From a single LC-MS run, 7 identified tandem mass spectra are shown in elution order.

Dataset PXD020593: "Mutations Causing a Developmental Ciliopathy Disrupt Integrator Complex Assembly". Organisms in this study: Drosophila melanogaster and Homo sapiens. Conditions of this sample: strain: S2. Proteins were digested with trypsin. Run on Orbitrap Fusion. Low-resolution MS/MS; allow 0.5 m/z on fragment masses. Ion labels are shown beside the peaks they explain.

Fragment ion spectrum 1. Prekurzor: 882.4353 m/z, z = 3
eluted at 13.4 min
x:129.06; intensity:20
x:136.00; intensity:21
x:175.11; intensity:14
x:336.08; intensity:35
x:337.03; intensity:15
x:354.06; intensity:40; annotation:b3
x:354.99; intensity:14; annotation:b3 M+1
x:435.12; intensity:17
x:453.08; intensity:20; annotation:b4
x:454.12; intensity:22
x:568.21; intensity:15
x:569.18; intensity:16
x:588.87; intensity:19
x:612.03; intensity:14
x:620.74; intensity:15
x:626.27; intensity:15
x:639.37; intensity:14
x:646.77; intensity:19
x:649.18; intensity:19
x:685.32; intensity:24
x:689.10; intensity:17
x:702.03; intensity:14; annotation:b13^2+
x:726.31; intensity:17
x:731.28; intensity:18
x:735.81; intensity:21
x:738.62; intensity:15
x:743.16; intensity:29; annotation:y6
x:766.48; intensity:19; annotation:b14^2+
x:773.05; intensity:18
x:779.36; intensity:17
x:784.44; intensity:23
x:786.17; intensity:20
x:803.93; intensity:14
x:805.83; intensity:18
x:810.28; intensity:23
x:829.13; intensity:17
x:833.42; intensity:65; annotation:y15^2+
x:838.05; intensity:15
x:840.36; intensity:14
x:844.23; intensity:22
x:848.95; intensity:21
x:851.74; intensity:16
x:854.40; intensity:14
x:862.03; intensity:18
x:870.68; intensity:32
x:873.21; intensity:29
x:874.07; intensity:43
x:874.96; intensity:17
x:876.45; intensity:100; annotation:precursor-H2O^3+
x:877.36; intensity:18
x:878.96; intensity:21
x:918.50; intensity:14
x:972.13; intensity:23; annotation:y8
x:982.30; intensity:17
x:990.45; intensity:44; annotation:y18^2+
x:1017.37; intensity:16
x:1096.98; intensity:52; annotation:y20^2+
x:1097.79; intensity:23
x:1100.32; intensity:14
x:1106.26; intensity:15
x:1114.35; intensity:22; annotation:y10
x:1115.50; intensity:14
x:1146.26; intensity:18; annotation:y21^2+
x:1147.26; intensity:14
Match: ESHVNVNVTPTSHEAANDTPEIRK
Conf.: good
Alternatives: none found

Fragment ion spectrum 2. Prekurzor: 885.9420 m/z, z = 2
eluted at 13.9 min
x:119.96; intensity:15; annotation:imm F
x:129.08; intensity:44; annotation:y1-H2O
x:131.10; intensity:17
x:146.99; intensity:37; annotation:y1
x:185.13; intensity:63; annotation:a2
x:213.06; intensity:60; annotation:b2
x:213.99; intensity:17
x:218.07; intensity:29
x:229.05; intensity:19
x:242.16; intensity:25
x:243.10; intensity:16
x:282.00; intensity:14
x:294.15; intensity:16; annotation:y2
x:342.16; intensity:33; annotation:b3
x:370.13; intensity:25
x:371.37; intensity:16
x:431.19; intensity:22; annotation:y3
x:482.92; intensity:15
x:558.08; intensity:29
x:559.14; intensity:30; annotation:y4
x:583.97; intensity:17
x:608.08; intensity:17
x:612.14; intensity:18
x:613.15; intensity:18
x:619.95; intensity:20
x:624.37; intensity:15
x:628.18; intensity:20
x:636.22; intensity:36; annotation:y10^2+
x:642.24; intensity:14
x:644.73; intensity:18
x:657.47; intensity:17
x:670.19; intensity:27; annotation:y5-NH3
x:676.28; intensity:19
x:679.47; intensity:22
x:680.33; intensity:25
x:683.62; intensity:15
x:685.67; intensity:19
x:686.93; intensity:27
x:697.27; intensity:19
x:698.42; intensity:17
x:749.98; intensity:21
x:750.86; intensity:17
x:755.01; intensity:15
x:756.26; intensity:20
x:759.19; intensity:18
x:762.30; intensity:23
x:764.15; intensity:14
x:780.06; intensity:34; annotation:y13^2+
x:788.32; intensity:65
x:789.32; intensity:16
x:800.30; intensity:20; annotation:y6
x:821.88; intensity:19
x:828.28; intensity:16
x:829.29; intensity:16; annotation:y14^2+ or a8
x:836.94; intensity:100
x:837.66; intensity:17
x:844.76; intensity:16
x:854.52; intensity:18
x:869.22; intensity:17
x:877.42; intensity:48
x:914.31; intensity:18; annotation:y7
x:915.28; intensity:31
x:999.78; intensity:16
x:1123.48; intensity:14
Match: IVEASNNENLQQHFK
Conf.: firm
Alternatives: none found

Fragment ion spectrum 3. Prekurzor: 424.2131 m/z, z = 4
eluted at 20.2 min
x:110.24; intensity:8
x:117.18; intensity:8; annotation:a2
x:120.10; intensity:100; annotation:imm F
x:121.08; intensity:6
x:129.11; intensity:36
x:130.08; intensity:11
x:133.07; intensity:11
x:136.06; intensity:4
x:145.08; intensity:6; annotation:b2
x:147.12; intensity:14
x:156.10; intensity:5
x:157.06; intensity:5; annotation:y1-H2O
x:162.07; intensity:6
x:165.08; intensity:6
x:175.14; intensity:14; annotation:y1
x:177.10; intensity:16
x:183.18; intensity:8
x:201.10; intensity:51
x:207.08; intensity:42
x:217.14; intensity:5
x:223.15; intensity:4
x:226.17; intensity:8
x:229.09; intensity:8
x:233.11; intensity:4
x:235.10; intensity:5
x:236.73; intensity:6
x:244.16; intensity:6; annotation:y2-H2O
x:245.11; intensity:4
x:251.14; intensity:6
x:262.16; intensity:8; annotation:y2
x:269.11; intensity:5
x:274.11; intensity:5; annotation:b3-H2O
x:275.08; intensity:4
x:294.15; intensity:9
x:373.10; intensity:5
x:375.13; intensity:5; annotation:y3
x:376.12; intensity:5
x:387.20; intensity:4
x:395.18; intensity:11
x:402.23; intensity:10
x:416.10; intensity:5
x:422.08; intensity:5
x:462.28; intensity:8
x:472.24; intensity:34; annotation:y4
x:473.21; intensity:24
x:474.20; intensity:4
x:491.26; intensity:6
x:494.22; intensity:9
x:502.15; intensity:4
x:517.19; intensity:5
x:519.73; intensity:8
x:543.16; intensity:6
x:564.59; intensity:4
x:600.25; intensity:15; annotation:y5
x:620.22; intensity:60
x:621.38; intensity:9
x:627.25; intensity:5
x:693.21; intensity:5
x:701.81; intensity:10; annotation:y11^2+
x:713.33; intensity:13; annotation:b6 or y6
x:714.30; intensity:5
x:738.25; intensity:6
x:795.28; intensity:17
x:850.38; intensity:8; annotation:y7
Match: SGFC(+57.02)NFMHLKPISR
Conf.: firm
Alternatives: none found

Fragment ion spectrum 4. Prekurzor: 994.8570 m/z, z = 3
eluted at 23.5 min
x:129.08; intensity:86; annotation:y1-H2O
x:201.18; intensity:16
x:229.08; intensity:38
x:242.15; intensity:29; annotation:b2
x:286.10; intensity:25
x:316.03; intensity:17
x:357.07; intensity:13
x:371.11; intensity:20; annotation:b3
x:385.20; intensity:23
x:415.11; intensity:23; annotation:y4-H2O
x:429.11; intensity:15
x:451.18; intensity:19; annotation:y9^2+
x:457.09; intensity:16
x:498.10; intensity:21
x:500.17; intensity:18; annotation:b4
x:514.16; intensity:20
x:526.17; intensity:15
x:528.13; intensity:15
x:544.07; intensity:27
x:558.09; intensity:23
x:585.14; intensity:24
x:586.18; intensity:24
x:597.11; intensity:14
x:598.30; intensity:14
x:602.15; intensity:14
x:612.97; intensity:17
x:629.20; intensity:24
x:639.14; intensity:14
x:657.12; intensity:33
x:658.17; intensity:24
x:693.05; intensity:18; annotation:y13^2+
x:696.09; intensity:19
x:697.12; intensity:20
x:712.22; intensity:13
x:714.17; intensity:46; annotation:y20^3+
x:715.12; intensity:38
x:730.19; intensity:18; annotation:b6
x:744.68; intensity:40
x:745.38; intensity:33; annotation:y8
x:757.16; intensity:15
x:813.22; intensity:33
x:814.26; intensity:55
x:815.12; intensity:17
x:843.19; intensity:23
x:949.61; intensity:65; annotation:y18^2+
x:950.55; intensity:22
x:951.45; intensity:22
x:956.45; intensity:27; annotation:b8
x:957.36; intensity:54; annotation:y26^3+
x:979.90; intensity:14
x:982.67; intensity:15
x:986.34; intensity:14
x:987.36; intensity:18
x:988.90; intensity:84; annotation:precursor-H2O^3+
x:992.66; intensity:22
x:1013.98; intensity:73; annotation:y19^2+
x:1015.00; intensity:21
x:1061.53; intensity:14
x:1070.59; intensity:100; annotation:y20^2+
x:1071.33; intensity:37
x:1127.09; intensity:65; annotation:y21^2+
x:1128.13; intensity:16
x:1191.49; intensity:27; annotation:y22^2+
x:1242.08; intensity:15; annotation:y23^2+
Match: IKEETEIIEGEVVEIQIERPASGTGQK
Conf.: good
Alternatives: none found

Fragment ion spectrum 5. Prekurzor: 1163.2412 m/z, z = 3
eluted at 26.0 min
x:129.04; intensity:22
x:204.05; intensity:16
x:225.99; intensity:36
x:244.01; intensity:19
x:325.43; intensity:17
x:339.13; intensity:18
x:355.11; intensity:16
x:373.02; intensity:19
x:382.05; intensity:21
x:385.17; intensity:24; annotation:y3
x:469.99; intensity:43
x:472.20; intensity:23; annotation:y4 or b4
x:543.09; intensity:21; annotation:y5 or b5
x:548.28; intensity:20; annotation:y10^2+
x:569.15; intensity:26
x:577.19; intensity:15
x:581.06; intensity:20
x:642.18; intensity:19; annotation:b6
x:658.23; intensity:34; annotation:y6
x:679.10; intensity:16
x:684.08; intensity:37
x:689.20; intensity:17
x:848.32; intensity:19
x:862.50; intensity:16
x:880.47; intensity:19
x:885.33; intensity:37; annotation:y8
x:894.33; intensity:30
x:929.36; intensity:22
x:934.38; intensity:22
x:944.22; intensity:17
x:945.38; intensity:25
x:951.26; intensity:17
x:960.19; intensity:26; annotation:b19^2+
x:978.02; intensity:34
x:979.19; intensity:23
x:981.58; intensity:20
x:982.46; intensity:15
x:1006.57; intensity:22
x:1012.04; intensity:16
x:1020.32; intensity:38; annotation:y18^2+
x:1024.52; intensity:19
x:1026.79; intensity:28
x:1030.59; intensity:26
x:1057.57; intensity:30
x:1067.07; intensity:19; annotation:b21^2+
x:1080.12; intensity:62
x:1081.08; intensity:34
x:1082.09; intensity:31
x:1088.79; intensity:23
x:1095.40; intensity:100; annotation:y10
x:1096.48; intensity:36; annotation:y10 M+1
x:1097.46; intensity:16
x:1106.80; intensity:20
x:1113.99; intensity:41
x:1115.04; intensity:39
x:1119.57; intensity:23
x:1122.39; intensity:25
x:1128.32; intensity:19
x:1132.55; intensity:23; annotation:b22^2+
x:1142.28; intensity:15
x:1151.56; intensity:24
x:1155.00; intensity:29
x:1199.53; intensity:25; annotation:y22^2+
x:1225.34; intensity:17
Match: IKTEAVSSSTSGSLTPQEDVDMEPLQVDASPIR
Conf.: good
Alternatives: none found

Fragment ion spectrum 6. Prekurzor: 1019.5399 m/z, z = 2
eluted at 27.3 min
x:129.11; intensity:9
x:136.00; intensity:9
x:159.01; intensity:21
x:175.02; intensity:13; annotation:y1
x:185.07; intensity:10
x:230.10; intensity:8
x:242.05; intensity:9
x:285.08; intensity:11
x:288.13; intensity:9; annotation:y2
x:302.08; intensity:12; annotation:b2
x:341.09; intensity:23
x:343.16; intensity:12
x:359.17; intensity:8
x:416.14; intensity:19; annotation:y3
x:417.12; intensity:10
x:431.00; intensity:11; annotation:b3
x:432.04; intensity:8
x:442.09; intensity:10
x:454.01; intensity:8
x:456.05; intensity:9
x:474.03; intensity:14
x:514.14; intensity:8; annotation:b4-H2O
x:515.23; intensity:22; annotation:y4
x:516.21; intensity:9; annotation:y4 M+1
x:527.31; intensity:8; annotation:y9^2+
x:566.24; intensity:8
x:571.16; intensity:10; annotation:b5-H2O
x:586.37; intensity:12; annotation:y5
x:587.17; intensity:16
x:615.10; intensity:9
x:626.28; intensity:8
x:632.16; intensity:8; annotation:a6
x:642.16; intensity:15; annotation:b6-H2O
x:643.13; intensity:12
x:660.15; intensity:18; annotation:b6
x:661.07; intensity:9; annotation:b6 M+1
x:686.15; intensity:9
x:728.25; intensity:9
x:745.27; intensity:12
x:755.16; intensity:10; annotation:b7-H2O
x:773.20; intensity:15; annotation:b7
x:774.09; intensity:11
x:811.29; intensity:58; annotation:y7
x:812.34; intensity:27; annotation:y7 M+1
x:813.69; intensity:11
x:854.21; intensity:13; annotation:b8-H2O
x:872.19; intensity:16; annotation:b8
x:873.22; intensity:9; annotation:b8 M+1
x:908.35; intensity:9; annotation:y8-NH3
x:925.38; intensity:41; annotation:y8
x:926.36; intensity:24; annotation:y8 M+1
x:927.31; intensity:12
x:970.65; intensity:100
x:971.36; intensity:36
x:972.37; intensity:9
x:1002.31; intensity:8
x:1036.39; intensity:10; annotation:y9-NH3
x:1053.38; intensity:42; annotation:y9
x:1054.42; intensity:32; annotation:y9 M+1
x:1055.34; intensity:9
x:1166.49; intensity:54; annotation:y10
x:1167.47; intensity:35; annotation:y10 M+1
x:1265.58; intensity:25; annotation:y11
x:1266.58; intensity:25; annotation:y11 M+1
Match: WDETGAIVIQNPQAVQLR
Conf.: firm
Alternatives: none found

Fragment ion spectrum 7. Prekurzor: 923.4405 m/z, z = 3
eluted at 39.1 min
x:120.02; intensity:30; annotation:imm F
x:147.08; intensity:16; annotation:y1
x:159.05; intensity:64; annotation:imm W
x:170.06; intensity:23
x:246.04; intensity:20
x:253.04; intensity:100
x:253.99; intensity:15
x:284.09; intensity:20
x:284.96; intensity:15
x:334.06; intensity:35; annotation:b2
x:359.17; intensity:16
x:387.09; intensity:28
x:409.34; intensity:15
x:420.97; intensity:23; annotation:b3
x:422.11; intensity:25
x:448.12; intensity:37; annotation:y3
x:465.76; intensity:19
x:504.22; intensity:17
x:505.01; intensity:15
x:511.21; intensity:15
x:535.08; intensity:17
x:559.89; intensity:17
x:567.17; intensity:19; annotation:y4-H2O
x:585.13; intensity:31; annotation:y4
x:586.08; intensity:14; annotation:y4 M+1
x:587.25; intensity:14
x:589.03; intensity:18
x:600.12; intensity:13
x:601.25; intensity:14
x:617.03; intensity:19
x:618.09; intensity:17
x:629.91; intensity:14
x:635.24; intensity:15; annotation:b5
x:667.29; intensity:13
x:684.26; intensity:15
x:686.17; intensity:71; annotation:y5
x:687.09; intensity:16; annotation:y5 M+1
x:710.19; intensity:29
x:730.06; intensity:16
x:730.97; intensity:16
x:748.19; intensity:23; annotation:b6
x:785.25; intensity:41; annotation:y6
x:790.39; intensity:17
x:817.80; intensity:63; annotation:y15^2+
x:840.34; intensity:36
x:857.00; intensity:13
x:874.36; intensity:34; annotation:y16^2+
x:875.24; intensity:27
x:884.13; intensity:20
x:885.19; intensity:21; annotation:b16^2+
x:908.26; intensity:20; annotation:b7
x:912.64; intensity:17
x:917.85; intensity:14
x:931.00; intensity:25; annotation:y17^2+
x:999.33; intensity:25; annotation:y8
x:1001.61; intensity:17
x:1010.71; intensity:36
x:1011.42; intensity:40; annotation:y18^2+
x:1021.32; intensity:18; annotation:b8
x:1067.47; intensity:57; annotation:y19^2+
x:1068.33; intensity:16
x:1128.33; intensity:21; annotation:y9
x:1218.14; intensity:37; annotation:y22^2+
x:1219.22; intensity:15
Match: WM(+15.99)STLLC(+57.02)LLGSASGFEDVVTHWDK
Conf.: firm
Alternatives: none found